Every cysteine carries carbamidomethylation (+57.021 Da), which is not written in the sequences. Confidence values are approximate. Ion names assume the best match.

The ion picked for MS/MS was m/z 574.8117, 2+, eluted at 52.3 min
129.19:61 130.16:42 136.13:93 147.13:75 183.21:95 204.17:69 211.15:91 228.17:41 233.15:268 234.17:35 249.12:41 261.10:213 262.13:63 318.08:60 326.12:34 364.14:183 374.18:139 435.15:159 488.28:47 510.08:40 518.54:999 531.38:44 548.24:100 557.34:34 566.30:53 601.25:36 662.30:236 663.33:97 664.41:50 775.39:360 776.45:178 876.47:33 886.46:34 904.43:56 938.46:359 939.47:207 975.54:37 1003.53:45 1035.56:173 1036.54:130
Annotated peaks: 129.19 -> y1-H2O; 136.13 -> Y immonium; 147.13 -> y1; 183.21 -> a2; 204.17 -> y2; 211.15 -> b2; 364.14 -> y3; 374.18 -> b3; 435.15 -> y4; 518.54 -> y9++; 531.38 -> y5-NH3; 548.24 -> y5; 601.25 -> b5; 662.30 -> y6; 663.33 -> y6 M+1; 775.39 -> y7; 776.45 -> y7 M+1; 938.46 -> y8; 939.47 -> y8 M+1; 1035.56 -> y9; 1036.54 -> y9 M+1
Match: IPYLNLACGK
Est. probability: 0.99
Other possibilities: none in contention
Modified residues: only the fixed ones
Share of listed intensity explained: 76%
Bond coverage: 9 of 9
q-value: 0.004
Neutral mass: 1147.609 Da
Order not fixed by the main ion series: none

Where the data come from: The sample analysed here came from Sus scrofa domesticus. Conditions of this sample: strain: Duroc; material: seminal plasma extracellular vesicles; method: nano-LC C18, Orbitrap Fusion Lumos, positive mode, data-dependent acquisition. The peptides come from proteins digested with trypsin. Spectra were acquired by HCD fragmentation. Expect fragment mass errors of up to 0.5 m/z.